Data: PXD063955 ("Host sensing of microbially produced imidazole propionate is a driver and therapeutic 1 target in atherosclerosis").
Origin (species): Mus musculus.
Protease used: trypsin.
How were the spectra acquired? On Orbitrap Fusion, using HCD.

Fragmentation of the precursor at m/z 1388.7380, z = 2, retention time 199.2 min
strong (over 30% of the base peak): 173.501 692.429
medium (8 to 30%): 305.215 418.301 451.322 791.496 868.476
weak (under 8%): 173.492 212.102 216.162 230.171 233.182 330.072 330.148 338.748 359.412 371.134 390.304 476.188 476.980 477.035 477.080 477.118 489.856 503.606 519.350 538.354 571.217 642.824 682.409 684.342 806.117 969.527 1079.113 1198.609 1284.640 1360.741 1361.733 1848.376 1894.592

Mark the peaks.
451.322 -> y1, 538.354 -> y2, 692.429 -> y4, 791.496 -> y5, 418.301 -> b1, 519.350 -> b2, 682.409 -> b3, 868.476 -> b5, 969.527 -> b6, 1284.640 -> b10, 390.304 -> a1, 305.215 -> tag ion

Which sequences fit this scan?
1. [TMTpro]-ITYGETGGNSPVQEFTVPGSK[TMTpro], probability 99%